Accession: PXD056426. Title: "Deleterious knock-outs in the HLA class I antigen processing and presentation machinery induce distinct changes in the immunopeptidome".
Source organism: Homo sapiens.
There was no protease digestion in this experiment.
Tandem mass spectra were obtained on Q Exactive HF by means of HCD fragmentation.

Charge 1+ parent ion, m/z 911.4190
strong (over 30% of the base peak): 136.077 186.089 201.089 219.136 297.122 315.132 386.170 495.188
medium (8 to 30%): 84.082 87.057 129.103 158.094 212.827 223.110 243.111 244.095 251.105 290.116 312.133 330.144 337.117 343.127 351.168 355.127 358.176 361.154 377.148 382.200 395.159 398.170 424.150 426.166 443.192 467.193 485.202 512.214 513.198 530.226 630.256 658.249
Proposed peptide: AENAGSYSL
P(correct): 0.99
Alternatives: none found
Elemental formula: C38H58N10O16; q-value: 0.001; Organism: Homo sapiens; Order taken from the database: A1-E2, S8-L9
Peak assignments: 219.136 (y2), 382.200 (y3), 201.089 (b2), 315.132 (b3), 386.170 (b4), 443.192 (b5), 530.226 (b6), 426.166 (b5-NH3), 512.214 (b6-H2O), 513.198 (b6-NH3), 358.176 (a4), 243.111 (internal NAG), 330.144 (internal NAGS), 395.159 (internal GSYS), 87.057 (N immonium), 136.077 (Y immonium)